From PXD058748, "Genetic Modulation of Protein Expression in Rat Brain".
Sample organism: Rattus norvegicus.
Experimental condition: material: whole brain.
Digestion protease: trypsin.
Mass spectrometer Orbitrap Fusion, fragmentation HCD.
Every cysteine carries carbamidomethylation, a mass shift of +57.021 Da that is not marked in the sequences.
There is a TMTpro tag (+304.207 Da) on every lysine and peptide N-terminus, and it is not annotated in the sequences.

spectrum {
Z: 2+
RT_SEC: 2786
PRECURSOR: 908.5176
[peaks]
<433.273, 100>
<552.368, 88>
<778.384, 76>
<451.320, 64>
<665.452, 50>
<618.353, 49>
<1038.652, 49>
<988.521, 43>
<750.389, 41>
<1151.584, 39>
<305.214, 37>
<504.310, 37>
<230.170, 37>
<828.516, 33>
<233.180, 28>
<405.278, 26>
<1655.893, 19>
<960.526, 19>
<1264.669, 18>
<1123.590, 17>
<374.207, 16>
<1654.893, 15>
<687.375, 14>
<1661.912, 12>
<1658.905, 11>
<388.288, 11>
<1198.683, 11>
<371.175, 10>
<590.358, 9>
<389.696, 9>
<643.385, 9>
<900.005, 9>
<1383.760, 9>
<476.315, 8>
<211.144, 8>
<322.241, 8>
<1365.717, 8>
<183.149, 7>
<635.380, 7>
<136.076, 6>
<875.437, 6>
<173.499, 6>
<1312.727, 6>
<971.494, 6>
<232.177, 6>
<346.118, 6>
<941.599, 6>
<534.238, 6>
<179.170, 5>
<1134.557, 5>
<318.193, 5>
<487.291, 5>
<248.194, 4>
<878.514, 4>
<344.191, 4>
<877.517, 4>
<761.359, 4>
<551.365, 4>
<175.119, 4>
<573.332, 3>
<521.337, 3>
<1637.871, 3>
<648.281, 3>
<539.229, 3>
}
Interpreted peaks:
y1	451.32
y2	552.37
y3	665.45
y4	828.52
y5	941.60
y6	1038.65
y7	1198.68
y8	1312.73
y9	1383.76
b1	433.27
b2	504.31
b3	618.35
b4	778.38
b5	875.44
b6	988.52
b7	1151.58
b8	1264.67
b9	1365.72
b4-NH3	761.36
b6-NH3	971.49
b7-NH3	1134.56
a1	405.28
a2	476.32
a3	590.36
a4	750.39
a6	960.53
a7	1123.59
parent-NH3(2+)	900.01
int PL-CO	183.15
int PL	211.14
int ANC	346.12
int CPL	371.18
int PLY	374.21
int PLYI	487.29
int CPLY	534.24
imm(Y)	136.08
cleaved tag	305.21
Proposed peptide: QANCPLYITK (0.99)
Modified residues: only the fixed ones
Source protein: Dihydropyrimidinase-related protein 4 (Dpysl4, Q62951)
Residues: 237-246
Protein's organism: Rattus norvegicus
Measured neutral mass: 1815.021 Da
Order not fixed by the main ion series: none